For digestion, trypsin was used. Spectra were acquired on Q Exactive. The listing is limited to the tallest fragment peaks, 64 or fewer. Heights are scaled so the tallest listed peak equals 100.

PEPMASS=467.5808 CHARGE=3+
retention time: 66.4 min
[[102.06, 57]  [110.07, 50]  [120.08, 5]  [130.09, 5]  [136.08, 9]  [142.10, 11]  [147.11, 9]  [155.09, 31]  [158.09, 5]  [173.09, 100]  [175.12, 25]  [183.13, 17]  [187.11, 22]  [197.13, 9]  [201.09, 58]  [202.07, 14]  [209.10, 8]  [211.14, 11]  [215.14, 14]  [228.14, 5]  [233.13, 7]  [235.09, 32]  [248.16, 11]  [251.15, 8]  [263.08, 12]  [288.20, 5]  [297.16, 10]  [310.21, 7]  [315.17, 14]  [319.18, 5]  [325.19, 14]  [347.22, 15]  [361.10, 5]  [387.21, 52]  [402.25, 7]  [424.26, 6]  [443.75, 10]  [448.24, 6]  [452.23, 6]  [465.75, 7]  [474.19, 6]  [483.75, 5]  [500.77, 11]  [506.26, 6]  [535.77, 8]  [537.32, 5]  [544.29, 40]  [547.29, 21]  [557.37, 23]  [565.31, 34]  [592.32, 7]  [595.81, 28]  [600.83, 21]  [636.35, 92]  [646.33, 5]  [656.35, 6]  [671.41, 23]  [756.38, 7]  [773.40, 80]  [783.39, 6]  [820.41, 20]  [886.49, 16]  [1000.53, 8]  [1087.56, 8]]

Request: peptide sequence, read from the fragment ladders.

For precursor m/z 467.5808 and charge 3+: neutral mass 1399.721 Da.

y series, C-terminal end first, starting from the mass of water plus a proton (19.018):
y1 175.12: +156.10 = R
y2 288.20: +113.08 = L/I
y3 402.25: +114.05 = N
y4 565.31: +163.06 = Y
y5 636.35: +71.04 = A
y6 773.40: +137.05 = H
y7 886.49: +113.09 = L/I
y8 1000.53: +114.04 = N
y9 1087.56: +87.03 = S
Taking the last y ion from MH+ leaves 313.17 = a gap (residues unknown)

What the steps support is [gap 313.17]SNLHAYNLR; they leave the rest open. Any L could be I.

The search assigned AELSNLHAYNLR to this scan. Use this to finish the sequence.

AEL weighs 313.164, for the gap of 313.17.
The whole peptide comes to 1399.721 Da, against 1399.721 measured.

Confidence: near certain, 99%
Peak identities:
m/z 102.06: imm E
m/z 110.07: imm H
m/z 136.08: imm Y
m/z 158.09: y1-NH3+
m/z 173.09: a2+
m/z 175.12: y1+
m/z 209.10: internal HA
m/z 288.20: y2+
m/z 315.17: internal LSN
m/z 387.21: y6++
m/z 402.25: y3+
m/z 443.75: y7++
m/z 452.23: internal SNLH
m/z 500.77: y8++
m/z 535.77: y9-NH3++
m/z 544.29: y9++
m/z 565.31: y4+
m/z 592.32: y10-NH3++
m/z 600.83: y10++
m/z 636.35: y5+
m/z 656.35: y11-H2O++
m/z 756.38: y6-NH3+
m/z 773.40: y6+
m/z 886.49: y7+
m/z 1000.53: y8+
m/z 1087.56: y9+